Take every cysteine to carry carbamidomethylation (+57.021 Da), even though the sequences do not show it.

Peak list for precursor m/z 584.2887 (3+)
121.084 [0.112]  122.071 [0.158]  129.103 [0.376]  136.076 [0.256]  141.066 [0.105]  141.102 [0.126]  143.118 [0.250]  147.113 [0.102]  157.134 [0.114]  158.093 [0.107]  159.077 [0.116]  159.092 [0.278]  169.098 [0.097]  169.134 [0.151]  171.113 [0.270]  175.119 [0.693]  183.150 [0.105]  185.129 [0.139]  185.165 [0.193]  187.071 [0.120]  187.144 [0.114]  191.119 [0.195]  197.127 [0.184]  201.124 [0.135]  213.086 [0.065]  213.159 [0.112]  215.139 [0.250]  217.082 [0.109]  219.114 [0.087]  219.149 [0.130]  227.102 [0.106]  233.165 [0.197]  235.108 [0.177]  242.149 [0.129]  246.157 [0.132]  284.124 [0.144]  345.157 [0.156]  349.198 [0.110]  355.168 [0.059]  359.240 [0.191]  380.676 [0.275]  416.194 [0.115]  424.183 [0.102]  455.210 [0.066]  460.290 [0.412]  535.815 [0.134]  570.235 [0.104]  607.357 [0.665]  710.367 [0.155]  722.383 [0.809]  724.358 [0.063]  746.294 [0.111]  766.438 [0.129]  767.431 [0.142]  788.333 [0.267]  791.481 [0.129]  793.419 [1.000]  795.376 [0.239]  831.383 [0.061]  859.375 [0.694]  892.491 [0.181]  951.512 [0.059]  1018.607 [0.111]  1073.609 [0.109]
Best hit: LM[+15.9949]GHDFAAVADFTLAR
Assignment confidence: 99%
Chemical formula: C78H119N21O23S
Calculated mass: 1749.8508 Da
Matched intensity: 59%
Cleavages seen: 11 of 15
Explained peaks: int AV-CO at 143.118, int LA-CO at 157.134, y1-NH3 at 158.093, int AD-CO at 159.077, int AV at 171.113, y1 at 175.119, int LA at 185.129, int AD at 187.071, int TL-CO at 187.144, int FA-CO at 191.119, b2-CH4SO at 197.127, int TL at 215.139, int FA at 219.114, int AAV at 242.149, y2 at 246.157, y3 at 359.240, b4 at 455.210, y4 at 460.290, b5 at 570.235, y5 at 607.357, y6 at 722.383, b7 at 788.333, y7 at 793.419, b8-CH4SO at 795.376, a8 at 831.383, b8 at 859.375, y8 at 892.491

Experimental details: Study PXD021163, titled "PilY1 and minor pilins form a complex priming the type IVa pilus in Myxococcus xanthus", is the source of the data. Species of origin: Myxococcus xanthus DK 1622. Experimental condition: strain: DK1622 derivative. The proteins underwent trypsin digestion. Mass spectrometer used: Q Exactive.